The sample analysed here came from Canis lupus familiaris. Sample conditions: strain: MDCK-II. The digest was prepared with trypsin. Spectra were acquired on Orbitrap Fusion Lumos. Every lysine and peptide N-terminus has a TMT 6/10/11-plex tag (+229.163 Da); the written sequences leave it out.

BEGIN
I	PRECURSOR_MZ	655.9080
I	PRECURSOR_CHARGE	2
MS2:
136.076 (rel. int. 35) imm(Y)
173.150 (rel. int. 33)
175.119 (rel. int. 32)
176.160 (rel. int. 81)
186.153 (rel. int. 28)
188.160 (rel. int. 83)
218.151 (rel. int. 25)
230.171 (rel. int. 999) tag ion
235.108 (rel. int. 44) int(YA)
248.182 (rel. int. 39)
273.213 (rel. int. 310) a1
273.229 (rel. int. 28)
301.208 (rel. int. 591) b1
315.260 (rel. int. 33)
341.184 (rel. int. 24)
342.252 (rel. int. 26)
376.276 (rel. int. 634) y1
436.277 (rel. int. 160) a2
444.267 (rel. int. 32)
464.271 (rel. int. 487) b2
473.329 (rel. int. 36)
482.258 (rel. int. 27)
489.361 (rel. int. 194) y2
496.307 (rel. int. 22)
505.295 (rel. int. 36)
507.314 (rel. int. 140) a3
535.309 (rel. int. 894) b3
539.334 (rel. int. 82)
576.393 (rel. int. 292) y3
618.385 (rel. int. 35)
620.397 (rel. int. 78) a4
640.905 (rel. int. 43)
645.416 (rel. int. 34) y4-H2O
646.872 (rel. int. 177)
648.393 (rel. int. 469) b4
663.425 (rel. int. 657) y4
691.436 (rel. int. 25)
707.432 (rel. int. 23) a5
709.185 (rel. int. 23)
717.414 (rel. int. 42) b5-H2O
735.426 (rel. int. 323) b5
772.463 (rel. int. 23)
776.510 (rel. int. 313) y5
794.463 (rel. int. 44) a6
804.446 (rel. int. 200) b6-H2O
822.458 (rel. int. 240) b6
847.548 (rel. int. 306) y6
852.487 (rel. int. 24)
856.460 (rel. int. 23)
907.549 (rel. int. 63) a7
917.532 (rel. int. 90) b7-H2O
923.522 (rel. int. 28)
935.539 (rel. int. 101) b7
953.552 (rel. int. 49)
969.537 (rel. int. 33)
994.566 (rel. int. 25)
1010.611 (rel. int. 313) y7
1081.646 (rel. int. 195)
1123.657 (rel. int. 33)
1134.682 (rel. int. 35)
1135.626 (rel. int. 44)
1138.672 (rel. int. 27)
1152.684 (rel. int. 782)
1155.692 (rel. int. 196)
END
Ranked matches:
  AYAISSIK: near certain, 99%
Modified residues: only the fixed ones; Chemical formula: C55[13C]8H105N11[15N]2O16; Monoisotopic mass: 1309.8011 Da; Mass error: +0.2 ppm; Explained intensity: 76%; From protein: Prostacyclin synthase (PTGIS, A0A8I3PJM8); Species: Canis lupus; Precursor neutral mass: 1309.801 Da